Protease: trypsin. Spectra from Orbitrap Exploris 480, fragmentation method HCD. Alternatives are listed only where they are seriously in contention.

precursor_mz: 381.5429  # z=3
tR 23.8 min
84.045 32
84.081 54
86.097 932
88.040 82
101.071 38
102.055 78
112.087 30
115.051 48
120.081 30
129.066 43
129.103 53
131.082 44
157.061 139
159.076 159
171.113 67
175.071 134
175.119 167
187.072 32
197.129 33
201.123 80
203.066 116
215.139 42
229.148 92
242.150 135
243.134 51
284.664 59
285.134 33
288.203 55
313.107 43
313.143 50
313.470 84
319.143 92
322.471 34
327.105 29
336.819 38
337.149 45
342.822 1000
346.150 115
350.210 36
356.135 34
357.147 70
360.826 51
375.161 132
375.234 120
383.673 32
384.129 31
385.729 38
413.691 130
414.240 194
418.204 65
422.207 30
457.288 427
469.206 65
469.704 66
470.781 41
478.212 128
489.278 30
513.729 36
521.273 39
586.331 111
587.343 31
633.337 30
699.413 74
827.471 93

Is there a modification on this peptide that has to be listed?
None.

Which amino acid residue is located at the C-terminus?
It is arginine (R).

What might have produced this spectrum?
SDIGALEPGKR
Conf.: 99%
Other candidates: none

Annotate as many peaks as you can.
mz,ion
175.119,y1 +R
457.288,y4 +PGK
229.148,y4^2+
586.331,y5 +E
699.413,y6 +L
350.210,y6^2+
385.729,y7^2+ +A
827.471,y8 +G
414.240,y8^2+
470.781,y9^2+ +I
203.066,b2 +SD
284.664,y5-H2O^2+
175.071,a2
242.150,int IGA
84.045,Imm-E-H2O
84.081,Imm-K-NH3
86.097,Imm-L/I
88.040,Imm-D
102.055,Imm-E
112.087,Imm-R-NH3